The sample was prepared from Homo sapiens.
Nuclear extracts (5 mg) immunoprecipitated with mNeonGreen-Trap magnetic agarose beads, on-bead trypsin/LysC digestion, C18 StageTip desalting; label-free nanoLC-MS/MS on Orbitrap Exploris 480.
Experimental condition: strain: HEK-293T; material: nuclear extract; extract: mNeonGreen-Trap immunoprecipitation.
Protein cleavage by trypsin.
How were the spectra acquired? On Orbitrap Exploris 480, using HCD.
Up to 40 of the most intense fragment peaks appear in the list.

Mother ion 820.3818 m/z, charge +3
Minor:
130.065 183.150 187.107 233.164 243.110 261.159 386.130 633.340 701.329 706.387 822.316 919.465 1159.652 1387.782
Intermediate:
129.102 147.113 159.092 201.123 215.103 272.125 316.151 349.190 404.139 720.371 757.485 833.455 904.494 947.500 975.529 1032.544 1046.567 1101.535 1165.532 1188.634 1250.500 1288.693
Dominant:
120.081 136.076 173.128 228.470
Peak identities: y1 (147.113), y3 (349.190), y6 (633.340), y7 (720.371), y8 (833.455), y9 (904.494), y10 (975.529), y11 (1046.567), b5 (404.139), b12 (1250.500), y1-H2O (129.102), b5-H2O (386.130), internal LS-CO (173.128), internal LS (201.123), internal NQ (243.110), imm(F) (120.081), imm(Y) (136.076), imm(W) (159.092)
Top candidate: SGSGDPSSFWNQYAAALSNGLAMK - very likely
Modified residues: none
Molecular formula: C107H159N29O36S
Calculated mass: 2458.1223 Da
Explained intensity: 63%
Protein's organism: Homo sapiens
Measured neutral mass: 2458.124 Da
Order not shown by the fragments: S1-D5, P6-Q12, N19-L21, A22-M23
Further peaks fit a co-eluting peptide: DGVFLYFEDNAGVIVNNKGEMK, 3+, precursor 820.40. Ions: b3 (272.125), y8 (919.465), y9 (1032.544), y11 (1188.634)